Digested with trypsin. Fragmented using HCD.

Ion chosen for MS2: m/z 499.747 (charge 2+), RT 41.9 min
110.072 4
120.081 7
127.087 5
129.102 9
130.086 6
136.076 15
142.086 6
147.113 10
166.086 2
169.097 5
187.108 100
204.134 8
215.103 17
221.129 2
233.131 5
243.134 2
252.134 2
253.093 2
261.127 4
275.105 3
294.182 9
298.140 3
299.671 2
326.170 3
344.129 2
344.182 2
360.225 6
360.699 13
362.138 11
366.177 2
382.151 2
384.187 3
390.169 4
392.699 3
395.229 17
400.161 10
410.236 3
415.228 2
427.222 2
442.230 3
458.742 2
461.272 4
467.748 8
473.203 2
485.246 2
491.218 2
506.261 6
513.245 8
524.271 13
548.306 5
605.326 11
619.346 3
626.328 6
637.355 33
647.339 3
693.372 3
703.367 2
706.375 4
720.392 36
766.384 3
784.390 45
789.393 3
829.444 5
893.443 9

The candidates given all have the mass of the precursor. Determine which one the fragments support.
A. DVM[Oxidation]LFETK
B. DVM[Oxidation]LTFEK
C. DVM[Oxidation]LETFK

Select C (DVM[Oxidation]LETFK). Matched b and y ion counts: 8 for A, 8 for B and 10 for C.

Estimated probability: 99%
Peak labels: 187.108 -> a2; 784.390 -> y6; 720.392 -> y6-CH4SO; 637.355 -> y5; 395.229 -> y3; 215.103 -> b2; 524.271 -> y4; 360.699 -> y6-CH4SO²⁺; 362.138 -> b3; 147.113 -> y1; 294.182 -> y2; 129.102 -> y1-H2O; 467.748 -> precursor-CH4SO²⁺; 120.081 -> imm(F); 506.261 -> y4-H2O; 130.086 -> y1-NH3; 233.131 -> M[Oxidation]L-CO internal; 261.127 -> M[Oxidation]L internal; 390.169 -> M[Oxidation]LE internal; 392.699 -> y6²⁺; 326.170 -> LET-H2O internal; 384.187 -> y6-NH3²⁺; 766.384 -> y6-H2O; 442.230 -> y7²⁺; 619.346 -> y5-H2O; 410.236 -> y7-CH4SO²⁺; 298.140 -> b3-CH4SO; 243.134 -> LE internal; 491.218 -> M[Oxidation]LET internal; 344.182 -> LET internal; 344.129 -> b3-H2O